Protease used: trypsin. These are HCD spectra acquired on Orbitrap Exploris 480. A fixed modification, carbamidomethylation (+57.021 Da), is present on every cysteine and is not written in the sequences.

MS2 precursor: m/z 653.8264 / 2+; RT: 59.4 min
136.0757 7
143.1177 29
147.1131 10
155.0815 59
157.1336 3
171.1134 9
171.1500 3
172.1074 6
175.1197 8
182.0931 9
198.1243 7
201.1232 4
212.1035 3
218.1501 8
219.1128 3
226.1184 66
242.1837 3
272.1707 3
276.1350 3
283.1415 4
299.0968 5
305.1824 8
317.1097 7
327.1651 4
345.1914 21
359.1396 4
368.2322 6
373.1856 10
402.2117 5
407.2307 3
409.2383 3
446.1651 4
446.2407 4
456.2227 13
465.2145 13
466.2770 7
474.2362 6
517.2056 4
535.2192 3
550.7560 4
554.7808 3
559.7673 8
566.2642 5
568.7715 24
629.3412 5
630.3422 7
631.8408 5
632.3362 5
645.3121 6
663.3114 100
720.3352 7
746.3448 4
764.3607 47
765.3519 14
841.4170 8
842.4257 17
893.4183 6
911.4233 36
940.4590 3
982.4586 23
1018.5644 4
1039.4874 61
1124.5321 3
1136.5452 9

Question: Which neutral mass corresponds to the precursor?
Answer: That works out to 1305.638 Da: (m/z − 1.00728) × 2.

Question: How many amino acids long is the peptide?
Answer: 13 residues long.

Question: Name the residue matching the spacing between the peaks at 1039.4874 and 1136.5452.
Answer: gap=97.0578; residue=proline (P); residue mass=97.0528

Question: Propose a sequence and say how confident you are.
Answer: {"GLPGAFTPTCSAK": "99%"}

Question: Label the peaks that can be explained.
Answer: y6 663.3114, internal PGA 226.1184, y10 1039.4874, internal PG 155.0815, y7 764.3607, y8 911.4233, a2 143.1177, y11++ 568.7715, y9 982.4586, b9 842.4257, y4 465.2145, y8++ 456.2227, y1 147.1131, internal PGAF 373.1856, y11 1136.5452, b2 171.1134, y2 218.1501, y3 305.1824, y11-H2O++ 559.7673, internal PGAFT 474.2362, y8-H2O 893.4183, precursor-NH3++ 645.3121, y5 566.2642, internal PTCSA 517.2056, y7-H2O 746.3448, internal PTC 359.1396, y2-NH3 201.1232, internal GAF 276.1350, internal AF 219.1128

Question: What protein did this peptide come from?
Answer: Glutathione-dependent peroxiredoxin (Rmet_3122, Q1LIN2), residues 46 to 58.

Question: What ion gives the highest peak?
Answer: m/z 663.3114 is due to y6, that is, the last 6 residues (PTCSAK), charge 1+.

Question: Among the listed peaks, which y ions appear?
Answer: y1, y2, y3, y4, y5, y6, y7, y8, y9, y10 and y11.

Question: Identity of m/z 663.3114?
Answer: The peak at m/z 663.3114 belongs to y6, i.e. the last 6 residues (PTCSAK), charge 1+.